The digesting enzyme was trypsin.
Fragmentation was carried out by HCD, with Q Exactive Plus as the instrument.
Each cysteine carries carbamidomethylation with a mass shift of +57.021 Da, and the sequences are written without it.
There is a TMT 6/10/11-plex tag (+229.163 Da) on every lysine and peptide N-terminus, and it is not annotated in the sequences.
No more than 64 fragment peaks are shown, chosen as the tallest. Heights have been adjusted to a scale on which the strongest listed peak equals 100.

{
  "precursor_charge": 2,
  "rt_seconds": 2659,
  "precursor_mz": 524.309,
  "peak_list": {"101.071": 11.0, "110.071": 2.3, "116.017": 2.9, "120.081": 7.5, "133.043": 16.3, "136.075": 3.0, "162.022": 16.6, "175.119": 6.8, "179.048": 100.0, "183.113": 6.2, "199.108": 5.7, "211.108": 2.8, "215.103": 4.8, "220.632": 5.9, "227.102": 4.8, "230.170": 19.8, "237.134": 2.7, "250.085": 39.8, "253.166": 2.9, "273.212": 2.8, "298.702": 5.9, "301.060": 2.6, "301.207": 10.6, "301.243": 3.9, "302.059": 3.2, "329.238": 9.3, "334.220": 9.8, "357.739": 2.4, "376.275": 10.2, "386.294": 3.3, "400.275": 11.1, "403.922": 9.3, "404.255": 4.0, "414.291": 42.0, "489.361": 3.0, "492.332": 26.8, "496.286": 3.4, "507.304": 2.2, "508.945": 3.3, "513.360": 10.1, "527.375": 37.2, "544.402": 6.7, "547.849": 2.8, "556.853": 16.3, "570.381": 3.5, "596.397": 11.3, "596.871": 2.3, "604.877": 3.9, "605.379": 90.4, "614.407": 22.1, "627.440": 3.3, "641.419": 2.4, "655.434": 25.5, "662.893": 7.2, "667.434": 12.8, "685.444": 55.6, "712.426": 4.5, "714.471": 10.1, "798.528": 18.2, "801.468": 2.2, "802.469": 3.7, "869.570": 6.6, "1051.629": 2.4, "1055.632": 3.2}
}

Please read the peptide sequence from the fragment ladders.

Converting the precursor at m/z 524.309 (2+) to neutral mass gives 1046.603 Da.

b ladder (N-terminus first), start = proton (1.007):
b1 329.238: +328.231 = V with the terminal +229.16
b2 400.275: +71.037 = A
b3 513.360: +113.085 = L/I
b4 614.407: +101.047 = T
b5 685.444: +71.037 = A
b6 798.528: +113.084 = L/I
b7 869.570: +71.042 = A
Subtracting water and the last b ion from MH+: 160.03 = C(+57.02)

VALTALAC, calculated mass 1046.600 Da, is the peptide that was matched. The mass differences alone cannot distinguish L from I.

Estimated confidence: 0.99
Fragment ions: 133.04 C(cam) immonium, 179.05 y1+, 230.17 tag ion, 250.09 y2+, 301.24 a1+, 329.24 b1+, 400.28 b2+, 513.36 b3+, 596.40 b4-H2O+, 614.41 b4+, 667.43 b5-H2O+, 685.44 b5+, 798.53 b6+, 869.57 b7+